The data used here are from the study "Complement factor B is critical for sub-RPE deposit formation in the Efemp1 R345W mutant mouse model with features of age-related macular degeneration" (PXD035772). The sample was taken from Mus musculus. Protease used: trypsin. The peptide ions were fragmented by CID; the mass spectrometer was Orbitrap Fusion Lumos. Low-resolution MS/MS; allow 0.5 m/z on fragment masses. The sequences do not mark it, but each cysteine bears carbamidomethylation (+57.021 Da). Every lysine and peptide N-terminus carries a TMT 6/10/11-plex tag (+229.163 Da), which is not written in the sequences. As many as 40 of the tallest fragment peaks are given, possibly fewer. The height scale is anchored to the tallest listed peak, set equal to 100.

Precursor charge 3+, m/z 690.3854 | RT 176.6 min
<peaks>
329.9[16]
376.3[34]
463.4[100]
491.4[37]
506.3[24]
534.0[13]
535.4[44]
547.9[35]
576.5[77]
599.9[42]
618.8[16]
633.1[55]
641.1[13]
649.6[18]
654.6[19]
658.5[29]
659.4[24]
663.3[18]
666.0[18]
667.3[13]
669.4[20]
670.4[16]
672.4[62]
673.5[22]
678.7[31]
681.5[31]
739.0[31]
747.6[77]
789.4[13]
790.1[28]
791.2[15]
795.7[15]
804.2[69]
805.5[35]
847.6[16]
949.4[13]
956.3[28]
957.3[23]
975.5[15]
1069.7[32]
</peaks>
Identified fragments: 376.3 -> y1 +K | 463.4 -> y2 +S | 805.5 -> y5 +DNL | 975.5 -> y7 +GL | 491.4 -> b5^2 | 547.9 -> b6^2 +L | 633.1 -> b8^2 +GL | 747.6 -> b10^2 +DN | 804.2 -> b11^2 +L | 847.6 -> b12^2 +S | 681.5 -> b9-H2O^2 | 576.5 -> y3 or b7^2
ID: REEFW[Trp->Kynurenin]LGLDNLSK [0.85] or anything else [0.15]
Calculated monoisotopic mass: 2068.1359 Da
Precursor mass error: -0.7 ppm
Intensity explained: 47%
From protein: Tenascin (Tnc, Q80YX1)
Location: 1960-1972
Organism: Mus musculus
Order not shown by the fragments: R1-W5, G7-L8, D9-N10